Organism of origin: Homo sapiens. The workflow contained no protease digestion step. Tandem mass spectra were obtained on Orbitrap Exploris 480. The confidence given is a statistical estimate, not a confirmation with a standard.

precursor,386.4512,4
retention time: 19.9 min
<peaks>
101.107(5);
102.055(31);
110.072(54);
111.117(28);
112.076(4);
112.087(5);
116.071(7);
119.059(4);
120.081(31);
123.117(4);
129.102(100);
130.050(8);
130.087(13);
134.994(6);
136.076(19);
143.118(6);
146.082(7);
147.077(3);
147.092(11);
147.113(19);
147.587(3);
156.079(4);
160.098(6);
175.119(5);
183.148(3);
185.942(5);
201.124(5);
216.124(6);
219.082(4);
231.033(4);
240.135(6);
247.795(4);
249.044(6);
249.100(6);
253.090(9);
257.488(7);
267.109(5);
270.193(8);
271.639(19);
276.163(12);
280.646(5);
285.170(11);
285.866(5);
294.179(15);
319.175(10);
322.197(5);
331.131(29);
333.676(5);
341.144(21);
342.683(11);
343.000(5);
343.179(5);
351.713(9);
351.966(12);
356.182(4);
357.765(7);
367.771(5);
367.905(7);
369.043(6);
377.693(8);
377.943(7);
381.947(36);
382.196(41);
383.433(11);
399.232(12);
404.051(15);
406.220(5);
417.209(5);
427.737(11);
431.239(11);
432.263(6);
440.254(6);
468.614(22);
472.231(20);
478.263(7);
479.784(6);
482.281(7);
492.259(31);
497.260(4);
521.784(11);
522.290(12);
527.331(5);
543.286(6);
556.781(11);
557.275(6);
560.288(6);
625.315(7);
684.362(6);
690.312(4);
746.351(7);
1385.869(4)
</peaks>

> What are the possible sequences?
HRFKDLGEEHFK - confident, 99%

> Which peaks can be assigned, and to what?
147.113 y1, 294.179 y2, 431.239 y3, 216.124 y3^2+, 560.288 y4, 280.646 y4^2+, 746.351 y6, 147.587 b2^2+, 285.170 b4^2+, 684.362 b5, 342.683 b5^2+, 399.232 b6^2+, 427.737 b7^2+, 492.259 b8^2+, 556.781 b9^2+, 625.315 b10^2+, 417.209 b10^3+, 129.102 y1-H2O, 130.087 y1-NH3, 271.639 y4-H2O^2+, 276.163 b4-H2O^2+, 333.676 b5-H2O^2+, 381.947 p-H2O^4+, 382.196 p-NH3^4+, 101.107 Imm-K, 102.055 Imm-E, 110.072 Imm-H, 112.087 Imm-R-NH3, 120.081 Imm-F